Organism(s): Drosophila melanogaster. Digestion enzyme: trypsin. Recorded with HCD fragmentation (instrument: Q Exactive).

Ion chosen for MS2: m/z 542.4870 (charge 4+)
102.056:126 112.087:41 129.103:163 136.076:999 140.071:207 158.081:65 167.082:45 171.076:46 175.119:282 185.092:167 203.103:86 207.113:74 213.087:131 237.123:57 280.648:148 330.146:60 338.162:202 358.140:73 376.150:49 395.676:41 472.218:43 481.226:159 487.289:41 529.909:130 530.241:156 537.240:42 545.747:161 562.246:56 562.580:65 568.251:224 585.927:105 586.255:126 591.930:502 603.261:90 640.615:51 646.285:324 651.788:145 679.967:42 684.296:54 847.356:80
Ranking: {"ETYADREPDETANDRNDR": 0.99}
Chemical formula: C85H131N29O38
Precursor error: -1.0 ppm
Intensity explained: 74%
Cleavages seen: 12 of 17
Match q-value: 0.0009
Measured neutral mass: 2165.919 Da
Residues whose order the peaks leave open: R6-E7, T11-N13, R15-D17
Identified fragments: 175.119 is y1; 280.648 is y4++; 338.162 is y5++; 481.226 is y8++; 545.747 is y9++; 603.261 is y10++; 651.788 is y11++; 529.909 is y13+++; 568.251 is y14+++; 591.930 is y15+++; 646.285 is y16+++; 679.967 is y17+++; 472.218 is y8-H2O++; 537.240 is y9-NH3++; 213.087 is b2-H2O; 376.150 is b3-H2O; 847.356 is b7-H2O; 102.056 is a1; 203.103 is a2; 112.087 is imm(R-NH3); 136.076 is imm(Y); 530.241 is y13+++ iso1